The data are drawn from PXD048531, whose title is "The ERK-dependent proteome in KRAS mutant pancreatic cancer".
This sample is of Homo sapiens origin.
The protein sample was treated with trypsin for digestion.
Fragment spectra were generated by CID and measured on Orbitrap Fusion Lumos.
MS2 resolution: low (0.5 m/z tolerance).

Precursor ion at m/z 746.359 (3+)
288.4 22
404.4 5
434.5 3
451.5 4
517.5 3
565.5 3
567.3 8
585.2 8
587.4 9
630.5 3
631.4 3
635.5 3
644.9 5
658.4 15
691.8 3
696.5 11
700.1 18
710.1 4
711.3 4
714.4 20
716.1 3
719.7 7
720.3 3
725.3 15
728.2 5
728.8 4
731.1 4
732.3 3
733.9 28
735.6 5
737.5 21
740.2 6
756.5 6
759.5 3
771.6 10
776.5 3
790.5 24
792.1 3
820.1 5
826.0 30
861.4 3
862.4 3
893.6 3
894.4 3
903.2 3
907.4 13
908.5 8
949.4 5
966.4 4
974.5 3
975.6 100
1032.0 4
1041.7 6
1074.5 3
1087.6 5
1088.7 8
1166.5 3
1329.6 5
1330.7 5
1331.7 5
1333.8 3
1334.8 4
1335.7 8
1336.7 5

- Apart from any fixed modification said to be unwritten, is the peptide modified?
  Yes; a TMTpro tag on the N-terminus and carbamidomethylation on C6.

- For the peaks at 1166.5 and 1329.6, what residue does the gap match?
  It works out to 163.1, which fits tyrosine (Y) (residue mass 163.1).

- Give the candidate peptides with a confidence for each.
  {"(tmtpro)-EAWEEC(cam)GYHLAPSDLR": 0.99}

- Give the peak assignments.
  288.4  y2
434.5  b1
587.4  y5
644.9  y11^2
658.4  y6
733.9  b9^2
771.6  y7
790.5  b10^2
826.0  b11^2
975.6  b14^2
1166.5  b7
1329.6  b8
1330.7  b8 13C